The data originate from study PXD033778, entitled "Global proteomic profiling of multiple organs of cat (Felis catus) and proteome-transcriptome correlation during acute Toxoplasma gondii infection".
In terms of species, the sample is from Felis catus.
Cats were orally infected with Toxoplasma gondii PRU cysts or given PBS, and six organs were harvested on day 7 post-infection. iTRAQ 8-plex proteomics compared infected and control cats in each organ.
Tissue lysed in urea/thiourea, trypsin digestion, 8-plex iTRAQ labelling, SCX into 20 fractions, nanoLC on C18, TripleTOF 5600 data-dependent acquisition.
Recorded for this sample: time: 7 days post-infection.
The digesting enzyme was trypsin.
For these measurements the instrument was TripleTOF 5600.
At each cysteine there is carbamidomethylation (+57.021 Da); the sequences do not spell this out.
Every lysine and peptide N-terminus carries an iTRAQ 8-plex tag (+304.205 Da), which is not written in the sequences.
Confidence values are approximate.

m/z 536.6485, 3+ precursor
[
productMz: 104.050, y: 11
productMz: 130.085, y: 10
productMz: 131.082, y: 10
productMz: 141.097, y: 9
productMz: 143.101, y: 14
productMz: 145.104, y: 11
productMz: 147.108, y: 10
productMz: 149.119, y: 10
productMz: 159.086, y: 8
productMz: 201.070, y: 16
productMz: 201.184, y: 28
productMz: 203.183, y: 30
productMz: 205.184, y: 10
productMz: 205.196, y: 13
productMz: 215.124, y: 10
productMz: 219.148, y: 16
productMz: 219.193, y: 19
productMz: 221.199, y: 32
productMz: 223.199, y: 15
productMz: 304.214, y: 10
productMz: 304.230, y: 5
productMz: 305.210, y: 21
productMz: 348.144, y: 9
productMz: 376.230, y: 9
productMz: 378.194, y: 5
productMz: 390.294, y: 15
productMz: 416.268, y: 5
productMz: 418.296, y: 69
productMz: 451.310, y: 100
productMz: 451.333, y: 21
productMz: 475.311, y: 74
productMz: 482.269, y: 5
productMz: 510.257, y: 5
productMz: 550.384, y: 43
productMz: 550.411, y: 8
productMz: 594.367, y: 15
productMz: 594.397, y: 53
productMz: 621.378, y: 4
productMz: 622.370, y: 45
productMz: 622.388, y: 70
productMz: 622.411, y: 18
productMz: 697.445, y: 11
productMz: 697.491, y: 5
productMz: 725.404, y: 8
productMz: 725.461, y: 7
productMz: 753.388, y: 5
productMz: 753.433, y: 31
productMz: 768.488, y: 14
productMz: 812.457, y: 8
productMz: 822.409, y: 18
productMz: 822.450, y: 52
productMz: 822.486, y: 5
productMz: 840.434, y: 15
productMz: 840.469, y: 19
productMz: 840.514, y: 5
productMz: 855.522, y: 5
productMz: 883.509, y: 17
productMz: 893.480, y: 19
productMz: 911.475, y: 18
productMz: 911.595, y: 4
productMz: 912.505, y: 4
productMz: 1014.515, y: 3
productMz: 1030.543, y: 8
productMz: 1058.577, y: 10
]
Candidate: LGFMSAFVK (confidence 99%)
Modifications: only the fixed ones
Molecular formula: C62[13C]14H122N16[15N]2O17S
Monoisotopic mass: 1606.9366 Da
Error: -8.1 ppm
Cleavages seen: 8 of 8
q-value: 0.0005
Protein's organism: Felis catus
Matched peaks: 451.310 [y1]; 475.311 [b2]; 622.388 [b3]; 418.296 [b1]; 594.397 [a3]; 822.450 [b5-H2O]; 550.384 [y2]; 753.433 [b4]; 305.210 [tag ion]; 840.469 [b5]; 893.480 [b6-H2O]; 768.488 [y4]; 104.050 [Imm-M]; 697.445 [y3]; 1058.577 [b7]; 376.230 [y4-NH3 2+]; 812.457 [a5]; 855.522 [y5]